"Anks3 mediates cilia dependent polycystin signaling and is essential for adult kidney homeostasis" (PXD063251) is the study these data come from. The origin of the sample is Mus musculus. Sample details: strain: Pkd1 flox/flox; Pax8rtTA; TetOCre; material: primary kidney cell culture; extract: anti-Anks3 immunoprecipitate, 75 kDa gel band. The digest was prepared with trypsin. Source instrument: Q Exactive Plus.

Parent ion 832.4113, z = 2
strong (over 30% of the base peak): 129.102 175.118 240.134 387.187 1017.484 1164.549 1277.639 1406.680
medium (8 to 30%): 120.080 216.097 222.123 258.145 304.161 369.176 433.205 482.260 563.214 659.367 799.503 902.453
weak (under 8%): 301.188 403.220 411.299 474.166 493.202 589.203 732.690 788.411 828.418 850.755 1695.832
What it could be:
- EKEIFDNELLEER - 0.99
Modifications: none
Theoretical neutral mass: 1662.8101 Da
Error: -1.2 ppm
Intensity explained: 73%
Protein: PWWP domain-containing DNA repair factor 3A (Pwwp3a, Q6DID5)
Position in protein: 665-677
Neutral mass: 1662.808 Da
Order taken from the database: E1-K2
Peak labels: 120.080 -> imm(F) | 175.118 -> y1 | 240.134 -> b2-H2O | 258.145 -> b2 | 304.161 -> y2 | 369.176 -> b3-H2O | 387.187 -> b3 | 433.205 -> y3 | 482.260 -> b4-H2O | 659.367 -> y5 | 788.411 -> y6 | 902.453 -> y7 | 1017.484 -> y8 | 1164.549 -> y9 | 1277.639 -> y10 | 1406.680 -> y11